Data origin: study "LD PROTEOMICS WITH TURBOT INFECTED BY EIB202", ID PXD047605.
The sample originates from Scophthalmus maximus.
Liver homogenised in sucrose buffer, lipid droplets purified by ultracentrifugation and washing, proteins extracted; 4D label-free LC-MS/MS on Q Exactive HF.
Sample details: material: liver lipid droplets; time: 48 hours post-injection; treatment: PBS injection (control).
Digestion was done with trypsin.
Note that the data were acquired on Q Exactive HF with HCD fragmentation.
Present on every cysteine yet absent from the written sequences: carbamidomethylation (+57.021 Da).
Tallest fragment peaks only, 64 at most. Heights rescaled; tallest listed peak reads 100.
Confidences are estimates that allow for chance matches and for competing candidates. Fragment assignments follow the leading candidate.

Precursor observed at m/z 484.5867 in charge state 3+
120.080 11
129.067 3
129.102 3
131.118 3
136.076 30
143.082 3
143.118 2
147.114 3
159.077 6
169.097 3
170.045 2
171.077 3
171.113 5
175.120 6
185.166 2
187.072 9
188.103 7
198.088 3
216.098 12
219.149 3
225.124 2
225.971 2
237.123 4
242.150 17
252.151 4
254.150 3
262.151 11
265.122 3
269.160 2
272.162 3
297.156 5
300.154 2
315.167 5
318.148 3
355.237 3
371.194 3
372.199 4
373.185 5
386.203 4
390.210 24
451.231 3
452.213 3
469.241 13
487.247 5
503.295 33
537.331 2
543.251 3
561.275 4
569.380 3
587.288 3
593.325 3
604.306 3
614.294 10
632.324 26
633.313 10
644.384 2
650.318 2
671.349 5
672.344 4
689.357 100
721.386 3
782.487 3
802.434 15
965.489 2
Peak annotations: y1 +R (175.120), y2 +S (262.151), y3 +Q (390.210), y4 +L (503.295), y4(2+) (252.151), y6 +GE (689.357), y7 +L (802.434), b2 +NT (216.098), b3 +V (315.167), b4 +A (386.203), b5 +T (487.247), b6 +Y (650.318), y3-H2O (372.199), y3-NH3 (373.185), y6-H2O (671.349), b2-H2O (198.088), b3-H2O (297.156), b5-H2O (469.241), a2 (188.103), internal VA-CO (143.118), internal GE-CO (159.077), internal VA (171.113), internal GE (187.072), internal LQ (242.150), internal TVA-H2O (254.150), internal TVA (272.162), internal LGE (300.154), internal ELQ (371.194), imm(Y) (136.076)
Rank 1: NTVATYLGELQSR (0.99)
Mods: none | Theoretical neutral mass: 1450.7416 Da | Intensity explained: 70% | Bond coverage: 10 of 12 | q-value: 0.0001 | Measured neutral mass: 1450.738 Da